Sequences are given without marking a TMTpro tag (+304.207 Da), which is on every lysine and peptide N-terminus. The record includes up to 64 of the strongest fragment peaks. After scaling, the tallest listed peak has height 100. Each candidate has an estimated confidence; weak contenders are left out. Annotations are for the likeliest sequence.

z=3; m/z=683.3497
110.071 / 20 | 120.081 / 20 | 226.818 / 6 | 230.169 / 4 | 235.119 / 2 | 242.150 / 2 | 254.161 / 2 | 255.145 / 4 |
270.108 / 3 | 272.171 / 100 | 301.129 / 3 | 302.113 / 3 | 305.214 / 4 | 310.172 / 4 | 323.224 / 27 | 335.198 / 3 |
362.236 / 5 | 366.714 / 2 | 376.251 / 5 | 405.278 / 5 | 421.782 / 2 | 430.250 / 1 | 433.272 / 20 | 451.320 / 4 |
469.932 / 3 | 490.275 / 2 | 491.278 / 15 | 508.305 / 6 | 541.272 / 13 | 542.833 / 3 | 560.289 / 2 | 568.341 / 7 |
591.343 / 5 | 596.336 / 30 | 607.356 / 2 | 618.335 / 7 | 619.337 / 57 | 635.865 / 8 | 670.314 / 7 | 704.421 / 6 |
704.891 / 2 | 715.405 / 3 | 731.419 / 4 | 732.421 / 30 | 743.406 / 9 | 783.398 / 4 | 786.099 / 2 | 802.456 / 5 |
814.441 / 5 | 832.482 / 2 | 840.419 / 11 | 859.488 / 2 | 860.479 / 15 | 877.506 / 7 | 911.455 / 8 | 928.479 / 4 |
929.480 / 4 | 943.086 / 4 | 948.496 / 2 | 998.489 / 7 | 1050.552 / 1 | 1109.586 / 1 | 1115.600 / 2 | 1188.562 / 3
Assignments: 272.171 -> y2 | 541.272 -> y5 | 670.314 -> y6 | 783.398 -> y7 | 840.419 -> y8 | 911.455 -> y9 | 998.489 -> y10 | 1188.562 -> y11 | 376.251 -> b1 | 491.278 -> b2 | 619.337 -> b3 | 732.421 -> b4 | 860.479 -> b5 | 1050.552 -> b6 | 254.161 -> y2-H2O | 255.145 -> y2-NH3 | 591.343 -> a3 | 704.421 -> a4 | 832.482 -> a5 | 242.150 -> int. QI | 270.108 -> int. PGD | 305.214 -> tag ion
Plausible peptides: {"ADQIQW[+3.9949]SAGIEPGDPR": 0.90}
Formula: C82[13C]7H139N23[15N]2O30
Monoisotopic mass: 2047.0295 Da
Bonds covered: 12 of 15
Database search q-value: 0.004
Precursor neutral mass: 2047.027 Da
Order taken from the database: P12-D14, P15-R16

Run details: Digestion: trypsin. MS/MS acquired on Orbitrap Fusion Lumos.